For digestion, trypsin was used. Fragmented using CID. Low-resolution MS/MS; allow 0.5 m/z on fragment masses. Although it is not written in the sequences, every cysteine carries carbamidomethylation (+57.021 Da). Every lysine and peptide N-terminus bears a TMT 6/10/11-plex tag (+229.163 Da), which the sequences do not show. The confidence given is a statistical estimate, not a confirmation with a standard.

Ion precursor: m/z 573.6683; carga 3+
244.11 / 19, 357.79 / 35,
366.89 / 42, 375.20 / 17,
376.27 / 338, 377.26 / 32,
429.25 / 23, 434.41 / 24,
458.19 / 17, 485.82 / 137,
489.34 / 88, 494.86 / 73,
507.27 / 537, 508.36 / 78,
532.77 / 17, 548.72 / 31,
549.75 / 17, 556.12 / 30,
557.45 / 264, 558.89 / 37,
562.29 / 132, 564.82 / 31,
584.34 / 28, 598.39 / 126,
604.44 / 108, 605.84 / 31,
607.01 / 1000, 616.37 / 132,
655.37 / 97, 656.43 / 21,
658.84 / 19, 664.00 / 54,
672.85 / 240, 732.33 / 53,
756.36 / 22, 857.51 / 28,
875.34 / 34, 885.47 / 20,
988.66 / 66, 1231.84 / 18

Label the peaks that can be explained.
376.27 [y1 +K] | 507.27 [y2 +M] | 655.37 [b4] | 756.36 [b5 +T] | 885.47 [b6 +E] | 557.45 [b8++ +NN] | 607.01 [b9++ +V] | 672.85 [b10++ +M] | 489.34 [y2-H2O] | 434.41 [b6-H2O++] | 377.26 [y1 iso1] | 508.36 [y2 iso1] | 656.43 [b4 iso1]

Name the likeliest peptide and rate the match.
NVLVTENNVMK
Certainty: 99%

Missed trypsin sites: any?
There are none.

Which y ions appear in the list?
y1 and y2.

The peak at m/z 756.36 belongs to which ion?
m/z 756.36, ion b5, the first 5 residues (NVLVT), charge 1+.

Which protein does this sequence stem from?
Fibroblast growth factor receptor 2 (FGFR2, P21802), residues 631 to 641.